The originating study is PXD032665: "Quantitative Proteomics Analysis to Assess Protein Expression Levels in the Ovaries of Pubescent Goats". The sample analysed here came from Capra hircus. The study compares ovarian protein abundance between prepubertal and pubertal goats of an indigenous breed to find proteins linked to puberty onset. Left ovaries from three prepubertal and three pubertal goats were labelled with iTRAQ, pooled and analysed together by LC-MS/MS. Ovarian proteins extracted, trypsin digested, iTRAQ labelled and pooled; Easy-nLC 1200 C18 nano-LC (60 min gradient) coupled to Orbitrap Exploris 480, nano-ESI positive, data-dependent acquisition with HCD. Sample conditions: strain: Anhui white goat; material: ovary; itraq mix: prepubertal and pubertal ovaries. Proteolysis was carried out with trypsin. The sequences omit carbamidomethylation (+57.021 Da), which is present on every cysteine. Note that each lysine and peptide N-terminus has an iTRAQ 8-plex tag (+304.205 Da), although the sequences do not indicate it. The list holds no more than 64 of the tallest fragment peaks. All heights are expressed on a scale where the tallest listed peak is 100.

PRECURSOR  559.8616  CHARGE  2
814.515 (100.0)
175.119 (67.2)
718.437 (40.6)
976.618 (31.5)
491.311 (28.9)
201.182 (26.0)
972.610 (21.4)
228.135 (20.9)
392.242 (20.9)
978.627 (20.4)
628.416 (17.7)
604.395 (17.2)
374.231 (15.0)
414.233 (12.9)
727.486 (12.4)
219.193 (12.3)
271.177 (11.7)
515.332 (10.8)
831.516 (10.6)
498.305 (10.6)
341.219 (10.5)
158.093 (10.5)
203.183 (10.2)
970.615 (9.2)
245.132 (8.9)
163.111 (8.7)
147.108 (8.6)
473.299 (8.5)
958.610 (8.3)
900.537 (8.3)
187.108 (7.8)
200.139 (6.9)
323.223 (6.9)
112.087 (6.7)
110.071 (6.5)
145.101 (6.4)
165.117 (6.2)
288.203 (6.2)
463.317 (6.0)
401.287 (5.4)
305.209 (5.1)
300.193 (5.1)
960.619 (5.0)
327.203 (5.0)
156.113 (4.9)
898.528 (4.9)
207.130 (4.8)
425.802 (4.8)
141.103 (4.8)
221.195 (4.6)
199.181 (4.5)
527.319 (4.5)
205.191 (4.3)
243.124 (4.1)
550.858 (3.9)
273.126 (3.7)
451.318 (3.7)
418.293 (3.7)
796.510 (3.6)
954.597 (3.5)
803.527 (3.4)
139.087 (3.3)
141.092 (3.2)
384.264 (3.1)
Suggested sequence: SVINLLR
How sure: confident, 99%
Other possibilities: -
Modifications: only the fixed ones | Chemical formula: C43[13C]7H91N14[15N]O13 | Calculated monoisotopic mass: 1117.7126 Da | Mass error: -3.5 ppm | Cleavages seen: 6 of 6 | Taxon: Capra hircus | Neutral mass: 1117.709 Da | Residues whose order the peaks leave open: none
Peak annotations: 175.119 y1, 288.203 y2, 401.287 y3, 515.332 y4, 628.416 y5, 727.486 y6, 392.242 b1, 491.311 b2, 604.395 b3, 718.437 b4, 831.516 b5, 158.093 y1-NH3, 271.177 y2-NH3, 384.264 y3-NH3, 498.305 y4-NH3, 473.299 b2-H2O, 463.317 a2, 803.527 a5, 550.858 precursor-H2O^2, 327.203 internal VIN, 341.219 internal INL, 112.087 Imm-R-NH3